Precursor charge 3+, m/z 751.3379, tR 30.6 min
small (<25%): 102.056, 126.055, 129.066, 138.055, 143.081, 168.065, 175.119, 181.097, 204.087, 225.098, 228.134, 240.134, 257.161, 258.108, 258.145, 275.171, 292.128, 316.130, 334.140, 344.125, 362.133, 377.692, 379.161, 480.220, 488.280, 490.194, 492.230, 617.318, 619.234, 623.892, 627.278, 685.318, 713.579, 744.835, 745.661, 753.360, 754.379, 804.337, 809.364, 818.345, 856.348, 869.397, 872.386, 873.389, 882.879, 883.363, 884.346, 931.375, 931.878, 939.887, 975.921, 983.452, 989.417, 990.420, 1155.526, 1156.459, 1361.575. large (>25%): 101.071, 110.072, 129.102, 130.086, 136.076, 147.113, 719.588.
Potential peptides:
- (-17.03)-QSYQEQHSANINDHENVQK, probability 99%
Elemental formula: C93H138N30O36 | Calculated mass: 2250.9890 Da | Matched intensity: 73% | Neutral mass: 2250.992 Da
Peak assignments: 101.071 [imm(Q)]; 102.056 [imm(E)]; 110.072 [imm(H)]; 129.102 [y(1)-H2O]; 130.086 [y(1)-NH3]; 136.076 [imm(Y)]; 147.113 [y(1)]; 225.098 [internal HS]; 228.134 [internal NI]; 257.161 [y(2)-H2O]; 258.108 [internal QE]; 258.145 [y(2)-NH3]; 275.171 [y(2)]; 292.128 [internal YQ]; 334.140 [a(3)]; 344.125 [b(3)-H2O]; 362.133 [b(3)]; 377.692 [y(6)++]; 379.161 [internal SYQ]; 480.220 [internal INDH]; 488.280 [y(4)]; 490.194 [b(4)]; 492.230 [y(8)++]; 617.318 [y(5)]; 619.234 [b(5)]; 685.318 [y(17)+++]; 744.835 [y(13)-NH3++]; 745.661 [prec-NH3+++]; 753.360 [y(13)++]; 754.379 [y(6)]; 818.345 [b(14)++]; 869.397 [y(7)]; 873.389 [y(15)-NH3++]; 882.879 [b(15)++]; 884.346 [b(7)]; 931.375 [b(16)-NH3++]; 931.878 [b(16)-NH3++ isotope]; 939.887 [b(16)++]; 983.452 [y(8)]; 989.417 [b(17)++]; 1156.459 [b(10)]

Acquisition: Sample from Drosophila melanogaster. The digestion used trypsin. Acquisition details: instrument Q Exactive, fragmentation HCD.